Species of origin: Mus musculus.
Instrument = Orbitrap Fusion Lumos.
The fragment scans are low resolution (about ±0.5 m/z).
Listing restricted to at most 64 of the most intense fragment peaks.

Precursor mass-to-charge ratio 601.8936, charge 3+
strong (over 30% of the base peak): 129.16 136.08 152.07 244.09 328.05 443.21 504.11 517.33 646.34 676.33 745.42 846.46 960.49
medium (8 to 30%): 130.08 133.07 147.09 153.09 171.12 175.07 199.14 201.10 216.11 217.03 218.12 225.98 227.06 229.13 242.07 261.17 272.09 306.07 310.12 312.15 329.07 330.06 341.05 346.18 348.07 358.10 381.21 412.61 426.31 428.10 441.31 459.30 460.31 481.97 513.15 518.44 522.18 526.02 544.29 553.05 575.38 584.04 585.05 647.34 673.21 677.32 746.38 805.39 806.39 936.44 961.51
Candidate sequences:
#1 SEES(ph)EEPMETDQNAK: 85%
#2 S(ph)EESEEPMETDQNAK: 15%
The doubt is over which residue is modified.
Modifications: phosphorylation on S4
Matched intensity: 31%
Bond coverage: 10 of 14
Protein: Heat shock 70 kDa protein 4 (Hspa4, Q61316)
Organism: Mus musculus
Observed mass: 1802.659 Da
Order not shown by the fragments: S1-E2, Q12-A14
Interpreted peaks for the first candidate: 129.16 = y1-H2O | 147.09 = y1 | 199.14 = b2-H2O | 201.10 = y2-NH3 | 217.03 = b2 | 328.05 = b3-H2O | 346.18 = b3 | 460.31 = y4 | 513.15 = b4 | 517.33 = y9²⁺ | 544.29 = b5-H3PO4 | 575.38 = y5 | 646.34 = y11²⁺ | 673.21 = b6-H3PO4 or b11²⁺ | 676.33 = y6 | 677.32 = y6 M+1 | 805.39 = y7 | 806.39 = y7 M+1 | 936.44 = y8